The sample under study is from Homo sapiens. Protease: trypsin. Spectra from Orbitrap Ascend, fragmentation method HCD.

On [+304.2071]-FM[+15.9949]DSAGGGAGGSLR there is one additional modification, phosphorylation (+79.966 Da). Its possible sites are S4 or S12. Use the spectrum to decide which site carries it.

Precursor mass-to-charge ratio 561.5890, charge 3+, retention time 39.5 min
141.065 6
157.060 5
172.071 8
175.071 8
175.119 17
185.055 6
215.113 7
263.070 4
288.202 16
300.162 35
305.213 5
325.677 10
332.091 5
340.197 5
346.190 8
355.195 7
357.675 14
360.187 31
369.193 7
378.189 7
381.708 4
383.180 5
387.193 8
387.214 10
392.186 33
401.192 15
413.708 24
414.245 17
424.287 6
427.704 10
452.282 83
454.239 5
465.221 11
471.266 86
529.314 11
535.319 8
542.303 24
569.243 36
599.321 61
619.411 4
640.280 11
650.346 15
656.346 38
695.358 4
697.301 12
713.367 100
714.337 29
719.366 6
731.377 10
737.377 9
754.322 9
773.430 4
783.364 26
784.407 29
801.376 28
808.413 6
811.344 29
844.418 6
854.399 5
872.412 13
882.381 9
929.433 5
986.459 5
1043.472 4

Supporting ion data: y5 at 569.243, b4 at 801.376 and y9 at 811.344. Fit: S12, not S4. The modification sits at S12, so the peptide is [+304.2071]-FM[+15.9949]DSAGGGAGGS[+79.9663]LR.

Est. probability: 0.99
Annotated peaks: 175.119 -> y1, 288.202 -> y2, 569.243 -> y5, 640.280 -> y6, 697.301 -> y7, 754.322 -> y8, 811.344 -> y9, 882.381 -> y10, 452.282 -> b1, 599.321 -> b2, 714.337 -> b3, 801.376 -> b4, 872.412 -> b5, 929.433 -> b6, 986.459 -> b7, 1043.472 -> b8, 414.245 -> y4-H3PO4, 471.266 -> y5-H3PO4, 542.303 -> y6-H3PO4, 300.162 -> y7-H3PO4(2+), 656.346 -> y8-H3PO4, 713.367 -> y9-H3PO4, 784.407 -> y10-H3PO4, 535.319 -> b2-CH4SO, 650.346 -> b3-CH4SO, 737.377 -> b4-CH4SO, 783.364 -> b4-H2O, 808.413 -> b5-CH4SO, 854.399 -> b5-H2O, 424.287 -> a1, 844.418 -> a5, 172.071 -> internal GGG, 263.070 -> internal M[+15.9949]D, 305.213 -> tag ion